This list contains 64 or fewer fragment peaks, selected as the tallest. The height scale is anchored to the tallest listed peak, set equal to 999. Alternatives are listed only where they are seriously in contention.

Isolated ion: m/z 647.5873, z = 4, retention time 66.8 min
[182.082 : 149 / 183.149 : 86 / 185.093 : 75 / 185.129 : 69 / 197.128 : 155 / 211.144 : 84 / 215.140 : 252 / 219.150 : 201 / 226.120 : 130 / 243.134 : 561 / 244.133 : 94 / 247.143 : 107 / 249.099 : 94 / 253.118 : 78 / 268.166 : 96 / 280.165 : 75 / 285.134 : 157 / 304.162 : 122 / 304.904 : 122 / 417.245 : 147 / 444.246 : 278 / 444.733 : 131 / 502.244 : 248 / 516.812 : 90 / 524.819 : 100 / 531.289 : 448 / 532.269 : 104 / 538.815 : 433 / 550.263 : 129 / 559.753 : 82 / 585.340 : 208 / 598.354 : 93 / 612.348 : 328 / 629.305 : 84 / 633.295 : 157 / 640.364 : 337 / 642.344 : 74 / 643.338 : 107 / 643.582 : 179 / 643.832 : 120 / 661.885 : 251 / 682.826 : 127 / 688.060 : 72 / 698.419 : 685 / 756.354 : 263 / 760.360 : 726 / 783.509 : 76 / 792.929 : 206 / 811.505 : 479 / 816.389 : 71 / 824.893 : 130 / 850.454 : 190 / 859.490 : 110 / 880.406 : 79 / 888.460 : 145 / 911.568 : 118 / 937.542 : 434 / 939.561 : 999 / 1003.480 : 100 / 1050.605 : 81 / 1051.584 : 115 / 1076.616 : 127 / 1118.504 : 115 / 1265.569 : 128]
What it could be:
  (+42.01)-TTRIALIQHFVFDDKNDNLER (almost certain, 99%)
Chemical formula: C114H179N33O36 | Calculated monoisotopic mass: 2586.3190 Da | Explained intensity: 72% | Bonds covered: 14 of 20 | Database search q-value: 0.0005 | Protein match: omega-amidase (HERILL_LOCUS6616, A0A7R8YSE2) | Location: 2-22 | Observed mass: 2586.320 Da | Order not fixed by the main ion series: T1-A5, N16-D17, E20-R21
Peak identities:
939.561: b8
760.360: y6
698.419: b6
243.134: internal LE
811.505: b7
531.289: y4
538.815: b9++
612.348: b10++
756.354: y12++
215.140: internal LE-CO
661.885: b11++
502.244: y8++
585.340: b5
792.929: b13++
219.150: internal FV-CO
850.454: b14++
633.295: y10++
285.134: internal HF
417.245: y3
888.460: y7
444.733: y7++
824.893: y13++
550.263: y13+++
1265.569: y10
682.826: y11++
1076.616: b9
304.162: y2
911.568: a8
1118.504: y9
247.143: internal FV
643.338: parent-NH3++++
1003.480: y8
559.753: y9++
880.406: y14-NH3++
783.509: a7
816.389: y13-NH3++
185.129: internal IA

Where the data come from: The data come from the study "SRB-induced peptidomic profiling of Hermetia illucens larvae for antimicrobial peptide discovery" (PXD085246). Species sampled: Hermetia illucens. The study looks for antimicrobial peptides that black soldier fly larvae make when challenged with the sulfate-reducing bacterium Desulfovibrio vulgaris. Fifth-instar larvae injected with D. vulgaris were compared with untreated control larvae by peptidomics, and upregulated peptides were screened as antimicrobial candidates. Sample details: material: whole larvae; time: fifth-instar larvae, 24 h after challenge; treatment: untreated control; extract: 8 M urea lysate, ultrafiltration filtrate (peptides). Keep in mind that nobody digested this sample with a protease before measuring it. How were the spectra acquired? On Q Exactive HF-X, using HCD.